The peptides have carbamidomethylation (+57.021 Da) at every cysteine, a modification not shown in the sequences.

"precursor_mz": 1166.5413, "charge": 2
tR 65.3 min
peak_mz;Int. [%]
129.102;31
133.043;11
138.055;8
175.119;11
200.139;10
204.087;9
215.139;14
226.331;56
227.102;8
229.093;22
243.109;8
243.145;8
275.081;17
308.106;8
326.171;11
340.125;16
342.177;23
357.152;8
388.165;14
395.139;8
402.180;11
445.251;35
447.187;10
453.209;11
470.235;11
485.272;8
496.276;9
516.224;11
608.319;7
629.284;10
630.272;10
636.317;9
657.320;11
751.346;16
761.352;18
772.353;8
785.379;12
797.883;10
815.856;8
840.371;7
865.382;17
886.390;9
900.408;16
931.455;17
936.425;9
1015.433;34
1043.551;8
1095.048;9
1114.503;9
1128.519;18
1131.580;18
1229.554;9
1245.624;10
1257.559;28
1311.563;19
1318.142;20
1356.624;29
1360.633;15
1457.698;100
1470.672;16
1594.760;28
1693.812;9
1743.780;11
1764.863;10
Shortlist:
#1 LEGGKGDQDDLEVNCLQNNLT | 0.99
PTMs: only the fixed ones | Chemical formula: C94H154N28O39S | Monoisotopic mass: 2331.0649 Da | Explained intensity: 32% | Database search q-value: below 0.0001 | Taxon: Rattus norvegicus | Neutral mass: 2331.068 Da | Order not shown by the fragments: L1-K5, G6-D7, N18-T21
Peak labels: 485.272 b_5 | 657.320 b_7 +GD | 785.379 b_8 +Q | 900.408 b_9 +D | 1015.433 b_10 +D | 1128.519 b_11 +L | 1257.559 b_12 +E | 629.284 b_12^2 | 1356.624 b_13 +V | 1470.672 b_14 +N | 815.856 b_15^2 +C | 1743.780 b_16 +L | 936.425 b_17^2 +Q | 215.139 a_2 | 243.145 int GGK | 342.177 int NNL | 357.152 int QNN | 388.165 int NCL | 402.180 int CLQ | 470.235 int LQNN | 516.224 int NCLQ | 133.043 imm(C(cam))
Probable second peptide in the scan: KCFSIDNPGYEPEVVAVHPGGDTVAVGGSDGNVR (3+, m/z 1167.22): 175.119 y_1 | 445.251 y_4 | 636.317 b_5 | 751.346 b_6 | 761.352 y_8 | 865.382 b_7 | 931.455 y_10 | 1131.580 y_12 | 1311.563 b_11 | 1457.698 y_16 | 1594.760 y_17 | 1764.863 y_19

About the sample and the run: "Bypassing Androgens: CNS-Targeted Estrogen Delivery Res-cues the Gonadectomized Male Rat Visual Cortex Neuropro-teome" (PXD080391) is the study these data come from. Biological source: Rattus norvegicus. The study asks how androgen deprivation by orchiectomy changes the visual cortex proteome of male Brown Norway rats. It also tests whether brain-targeted estradiol delivery from DHED prodrug eye drops reverses these changes. The discovery comparison is intact (naive) versus orchiectomized rats, n=5 each; a second set compares orchiectomized rats given DHED or vehicle eye drops for 21 days. Peptides were generated by digestion with trypsin. Instrument for these spectra: Orbitrap Exploris 480.